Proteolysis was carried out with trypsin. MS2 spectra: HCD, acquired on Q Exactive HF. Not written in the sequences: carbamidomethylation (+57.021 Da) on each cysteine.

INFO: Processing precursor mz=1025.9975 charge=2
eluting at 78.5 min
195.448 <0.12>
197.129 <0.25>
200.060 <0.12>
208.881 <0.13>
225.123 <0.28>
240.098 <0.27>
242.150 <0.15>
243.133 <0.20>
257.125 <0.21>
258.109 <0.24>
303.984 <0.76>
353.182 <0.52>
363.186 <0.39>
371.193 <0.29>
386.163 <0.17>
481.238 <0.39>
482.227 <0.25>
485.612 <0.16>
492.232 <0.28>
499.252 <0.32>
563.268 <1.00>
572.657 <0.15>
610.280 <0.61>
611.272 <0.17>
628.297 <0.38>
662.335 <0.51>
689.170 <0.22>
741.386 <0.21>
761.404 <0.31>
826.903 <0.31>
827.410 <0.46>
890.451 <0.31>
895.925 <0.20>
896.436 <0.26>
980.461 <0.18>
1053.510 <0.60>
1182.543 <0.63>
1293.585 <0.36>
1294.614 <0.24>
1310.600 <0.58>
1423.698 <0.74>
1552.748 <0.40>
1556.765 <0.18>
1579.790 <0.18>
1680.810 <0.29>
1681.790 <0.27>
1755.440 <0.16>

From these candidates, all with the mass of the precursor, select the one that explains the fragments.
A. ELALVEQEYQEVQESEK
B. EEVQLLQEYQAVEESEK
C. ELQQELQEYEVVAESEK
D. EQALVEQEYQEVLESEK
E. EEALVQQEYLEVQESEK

C, ELQQELQEYEVVAESEK.

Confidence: very high, 99%
Ion assignments:
- b2-H2O, 225.12
- internal QE-H2O, 240.10
- internal LQ, 242.15
- b2, 243.13
- internal QQ, 257.13
- internal QE, 258.11
- b3-H2O, 353.18
- y3, 363.19
- b3, 371.19
- b4-H2O, 481.24
- b4-NH3, 482.23
- y4, 492.23
- b4, 499.25
- y5, 563.27
- b5-H2O, 610.28
- b5-NH3, 611.27
- b5, 628.30
- y6, 662.34
- b6, 741.39
- y7, 761.40
- y8, 890.45
- y15-H2O²⁺, 895.93
- b8-H2O, 980.46
- y9, 1053.51
- y10, 1182.54
- y11-NH3, 1293.59
- y11, 1310.60
- y12, 1423.70
- y13, 1552.75
- y14, 1680.81